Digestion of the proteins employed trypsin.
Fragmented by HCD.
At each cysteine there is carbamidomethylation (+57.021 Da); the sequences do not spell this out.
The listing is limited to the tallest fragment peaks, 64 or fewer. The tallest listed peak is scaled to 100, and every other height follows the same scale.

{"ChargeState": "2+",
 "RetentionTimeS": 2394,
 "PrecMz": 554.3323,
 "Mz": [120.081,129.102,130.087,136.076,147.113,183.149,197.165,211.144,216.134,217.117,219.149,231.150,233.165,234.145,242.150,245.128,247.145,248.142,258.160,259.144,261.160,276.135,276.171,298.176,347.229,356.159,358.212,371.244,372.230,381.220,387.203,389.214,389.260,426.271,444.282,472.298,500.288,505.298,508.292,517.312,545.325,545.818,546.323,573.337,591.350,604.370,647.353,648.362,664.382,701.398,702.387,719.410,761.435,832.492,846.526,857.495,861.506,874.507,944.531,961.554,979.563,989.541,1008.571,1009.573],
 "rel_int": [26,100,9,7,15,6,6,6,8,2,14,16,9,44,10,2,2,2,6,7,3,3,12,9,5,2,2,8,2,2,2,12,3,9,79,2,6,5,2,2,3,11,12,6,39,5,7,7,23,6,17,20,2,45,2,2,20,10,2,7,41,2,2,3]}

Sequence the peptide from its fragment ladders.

Charge 2+ and m/z 554.3323 put the neutral mass of the precursor at 1106.650 Da.

y ions, from the C-terminus, starting at water plus a proton (19.018):
y1 147.113: +128.095 = K
y2 234.145: +87.032 = S
y3 347.229: +113.084 = L/I
y4 444.282: +97.053 = P
y5 591.350: +147.068 = F
y6 719.410: +128.060 = Q
y7 832.492: +113.082 = L/I
y8 979.563: +147.071 = F
Between the last y ion and the whole peptide (MH+): 128.09 = K

b ions: N-terminus first, starting mass one proton (1.007):
b2 276.171: +275.164 = possibly F + K (order not shown)
b4 517.312: +241.141 = possibly L/I + Q (order not shown)
b5 664.382: +147.070 = F
b6 761.435: +97.053 = P
b8 961.554: +200.119 = possibly L/I + S, or T + V (order not shown)
From the final b ion to the whole peptide (MH+ minus water): 128.09 = K

Sequence matched: KFIQFPLSK (theoretical mass 1106.649 Da). Note that the steps do not separate L from I.

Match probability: 99%
Peak annotations: Imm-F at 120.081, y(1)-H2O at 129.102, y(1)-NH3 at 130.087, y(1) at 147.113, internal PL-CO at 183.149, internal PL at 211.144, y(2)-H2O at 216.134, y(2)-NH3 at 217.117, internal FI-CO at 233.165, y(2) at 234.145, internal IQ at 242.150, internal FP at 245.128, b(2)-H2O at 258.160, b(2)-NH3 at 259.144, internal FI at 261.160, internal QF at 276.135, b(2) at 276.171, internal PLS at 298.176, y(3) at 347.229, internal FPL at 358.212, b(3)-H2O at 371.244, b(3)-NH3 at 372.230, b(6)++ at 381.220, y(4)-H2O at 426.271, y(4) at 444.282, b(4)-NH3 at 500.288, b(4) at 517.312, prec-H2O++ at 545.325, prec-NH3++ at 545.818, prec-NH3++ isotope at 546.323, y(5)-H2O at 573.337, y(5) at 591.350, b(5)-NH3 at 647.353, b(5) at 664.382, y(6)-H2O at 701.398, y(6)-NH3 at 702.387, y(6) at 719.410, b(6) at 761.435, y(7) at 832.492, b(7)-NH3 at 857.495, b(8)-NH3 at 944.531, b(8) at 961.554, y(8) at 979.563